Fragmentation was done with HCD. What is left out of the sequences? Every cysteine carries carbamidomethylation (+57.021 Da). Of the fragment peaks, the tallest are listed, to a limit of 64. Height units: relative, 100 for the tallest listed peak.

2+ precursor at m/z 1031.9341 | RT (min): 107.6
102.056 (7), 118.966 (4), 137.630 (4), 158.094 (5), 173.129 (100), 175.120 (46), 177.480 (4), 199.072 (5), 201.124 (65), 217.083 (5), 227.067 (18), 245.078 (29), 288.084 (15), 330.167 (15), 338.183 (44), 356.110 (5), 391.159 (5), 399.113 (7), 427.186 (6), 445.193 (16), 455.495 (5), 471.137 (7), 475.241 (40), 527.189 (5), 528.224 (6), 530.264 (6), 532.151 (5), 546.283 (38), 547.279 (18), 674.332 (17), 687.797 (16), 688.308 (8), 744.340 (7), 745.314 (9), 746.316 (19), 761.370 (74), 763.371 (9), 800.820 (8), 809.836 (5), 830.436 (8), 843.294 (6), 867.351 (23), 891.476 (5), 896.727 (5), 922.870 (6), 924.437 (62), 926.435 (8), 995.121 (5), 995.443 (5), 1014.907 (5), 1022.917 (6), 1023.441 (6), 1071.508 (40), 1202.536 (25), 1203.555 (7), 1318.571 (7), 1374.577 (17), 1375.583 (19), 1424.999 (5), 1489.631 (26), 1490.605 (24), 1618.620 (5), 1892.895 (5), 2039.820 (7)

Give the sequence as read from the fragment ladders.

Precursor neutral mass is 2061.854 Da (m/z 1031.9341, charge state 2+).

y series read C-terminus first; origin at water plus a proton (19.018):
y1 175.120: +156.102 = R
y2 338.183: +163.063 = Y
y3 475.241: +137.058 = H
y4 546.283: +71.042 = A
y5 674.332: +128.049 = Q
y6 761.370: +87.038 = S
y7 924.437: +163.067 = Y
y8 1071.508: +147.071 = F
y9 1202.536: +131.028 = M
y11 1374.577: +172.041 = a gap that fits D + G (order open)
Step from the last y ion to MH+: 688.28 = a gap, left open

b series, N-terminal residue first, counted from a proton (1.007):
b2 201.124: +200.117 = a gap that fits L/I + S, or T + V (order open)
b3 330.167: +129.043 = E
b4 445.193: +115.026 = D

The complement of y 1374.577 lies 244.10 from b 445.193: a gap that fits M(+15.99) + P (order open)

Reading, N- to C-terminus: <200.117>ED<244.10><172.041>MFYSQAHYR (unresolved stretches are given as masses).

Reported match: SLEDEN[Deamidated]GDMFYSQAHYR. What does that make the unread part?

200.117 Da is SL, whose residues add up to 200.116.
244.10 Da is EN[Deamidated], whose residues add up to 244.070.
172.041 Da is GD, whose residues add up to 172.048.
The peptide's calculated mass is 2061.837 Da.

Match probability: 0.99
What each peak is:
102.056 → immonium E
158.094 → y1-NH3
173.129 → a2
175.120 → y1
201.124 → b2
217.083 → internal ED-CO
227.067 → internal ED-H2O
245.078 → internal ED
288.084 → internal N[Deamidated]GD
330.167 → b3
338.183 → y2
427.186 → b4-H2O
445.193 → b4
475.241 → y3
546.283 → y4
674.332 → y5
687.797 → y11++
744.340 → y6-NH3
745.314 → y12++
761.370 → y6
800.820 → y13-H2O++
809.836 → y13++
843.294 → b8-H2O
867.351 → y14++
922.870 → y15-H2O++
924.437 → y7
1022.917 → p-H2O++
1071.508 → y8
1202.536 → y9
1374.577 → y11
1375.583 → y11 iso1
1489.631 → y12